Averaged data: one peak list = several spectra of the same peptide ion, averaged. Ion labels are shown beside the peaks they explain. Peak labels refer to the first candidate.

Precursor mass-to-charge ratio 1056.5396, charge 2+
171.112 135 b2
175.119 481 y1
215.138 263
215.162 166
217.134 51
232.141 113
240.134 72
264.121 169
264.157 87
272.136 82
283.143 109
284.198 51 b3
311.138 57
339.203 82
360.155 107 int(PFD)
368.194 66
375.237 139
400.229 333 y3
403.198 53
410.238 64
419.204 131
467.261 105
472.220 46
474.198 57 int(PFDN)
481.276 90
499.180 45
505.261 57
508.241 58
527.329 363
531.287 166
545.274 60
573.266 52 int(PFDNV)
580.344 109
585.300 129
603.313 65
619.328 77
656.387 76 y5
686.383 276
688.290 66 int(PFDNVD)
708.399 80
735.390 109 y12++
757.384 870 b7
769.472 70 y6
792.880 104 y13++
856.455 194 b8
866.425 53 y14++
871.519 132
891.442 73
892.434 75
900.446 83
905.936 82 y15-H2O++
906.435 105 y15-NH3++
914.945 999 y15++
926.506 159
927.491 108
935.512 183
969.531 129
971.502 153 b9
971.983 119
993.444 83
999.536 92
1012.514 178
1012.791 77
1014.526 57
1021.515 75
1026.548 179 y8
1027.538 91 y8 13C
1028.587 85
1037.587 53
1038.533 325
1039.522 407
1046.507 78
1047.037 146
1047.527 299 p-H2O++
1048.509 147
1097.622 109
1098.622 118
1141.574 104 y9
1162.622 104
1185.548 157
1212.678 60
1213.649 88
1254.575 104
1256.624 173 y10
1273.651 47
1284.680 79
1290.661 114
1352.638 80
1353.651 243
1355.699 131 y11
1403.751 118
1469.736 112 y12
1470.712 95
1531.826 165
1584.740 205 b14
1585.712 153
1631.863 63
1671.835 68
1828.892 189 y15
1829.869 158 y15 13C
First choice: VAIPFDNVDDEQIQKPQR 99%
Mods: none; Chemical formula: C92H146N26O31; Calculated monoisotopic mass: 2111.0647 Da; Explained intensity: 41%; Backbone bonds with an ion: 14 of 17; From protein: Magnesium-transporting ATPase, P-type 1 (mgtA, P0ABB8); Residues: 742-759

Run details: Organism(s): Escherichia coli. Precursors were fragmented using HCD.